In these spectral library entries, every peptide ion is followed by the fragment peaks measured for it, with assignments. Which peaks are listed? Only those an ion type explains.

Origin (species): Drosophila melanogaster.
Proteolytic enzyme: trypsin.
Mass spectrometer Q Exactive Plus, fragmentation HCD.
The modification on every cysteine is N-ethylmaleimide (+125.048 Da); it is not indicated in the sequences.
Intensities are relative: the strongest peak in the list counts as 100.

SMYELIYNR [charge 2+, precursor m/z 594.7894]
```
84.045=9 <immonium E-H2O>,
86.097=100 <immonium L/I>,
87.056=7 <immonium N>,
102.055=7 <immonium E>,
104.053=5 <immonium M>,
136.076=69 <immonium Y>,
175.119=33 <y(1)>,
191.085=24 <a(2)>,
219.080=15 <b(2)>,
452.225=13 <y(3)>,
565.310=20 <y(4)>,
678.394=25 <y(5)>,
807.436=18 <y(6)>,
970.500=24 <y(7)>
```
Estimated probability: 0.99

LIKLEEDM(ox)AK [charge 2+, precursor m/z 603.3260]
```
84.045=4 <immonium E-H2O>,
84.081=21 <immonium K-NH3>,
86.097=41 <immonium L/I>,
101.108=3 <immonium K>,
102.056=3 <immonium E>,
129.102=100 <y(1)-H2O>,
130.087=6 <y(1)-NH3>,
147.113=13 <y(1)>,
199.181=59 <a(2)>,
200.140=3 <y(2)-H2O>,
201.123=10 <y(2)-NH3>,
218.150=4 <y(2)>,
227.175=14 <b(2)>,
242.187=10 <internal-IK>,
355.271=5 <b(3)>,
365.187=6 <y(3)>,
450.344=3 <b(4)-H2O>,
458.243=16 <y(8)-CH4SO²⁺>,
468.354=11 <b(4)>,
480.214=6 <y(4)>,
481.728=10 <y(8)-NH3²⁺>,
490.242=91 <y(8)²⁺>,
514.787=4 <y(9)-CH4SO²⁺>,
546.783=11 <y(9)²⁺>,
571.327=23 <parent-CH4SO²⁺>,
609.256=9 <y(5)>,
674.302=8 <y(6)-CH4SO>,
738.298=25 <y(6)>,
787.383=19 <y(7)-CH4SO>,
833.374=3 <y(7)-H2O>,
851.382=44 <y(7)>,
915.478=16 <y(8)-CH4SO>,
979.477=31 <y(8)>
```
Estimated probability: 0.99

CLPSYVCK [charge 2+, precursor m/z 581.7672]
```
84.081=23 <immonium K-NH3>,
86.097=74 <immonium L/I>,
129.102=22 <y(1)-H2O>,
130.086=9 <y(1)-NH3>,
136.076=18 <immonium Y>,
147.113=21 <y(1)>,
201.069=7 <a(1)>,
314.153=59 <a(2)>,
330.145=8 <internal-PSY-H2O>,
342.148=21 <b(2)>,
348.157=13 <internal-PSY>,
375.170=47 <y(2)>,
402.192=6 <y(6)-H2O²⁺>,
411.197=94 <y(6)²⁺>,
447.225=15 <internal-PSYV>,
474.238=20 <y(3)>,
508.223=6 <b(4)-H2O>,
637.301=15 <y(4)>,
724.334=25 <y(5)>,
821.387=100 <y(6)>
```
Estimated probability: 0.99

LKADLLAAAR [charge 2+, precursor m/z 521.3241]
```
84.081=26 <immonium K-NH3>,
86.097=55 <immonium L/I>,
112.087=3 <immonium R-NH3>,
175.119=15 <y(1)>,
225.160=4 <b(2)-NH3>,
242.186=23 <b(2)>,
295.214=3 <b(3)-H2O>,
313.223=6 <b(3)>,
317.194=3 <y(3)>,
388.231=13 <y(4)>,
428.250=6 <b(4)>,
456.272=4 <y(9)-NH3²⁺>,
464.783=40 <y(9)²⁺>,
501.315=16 <y(5)>,
541.337=3 <b(5)>,
614.399=15 <y(6)>,
729.426=21 <y(7)>,
800.463=100 <y(8)>,
928.558=2 <y(9)>
```
Estimated probability: 0.99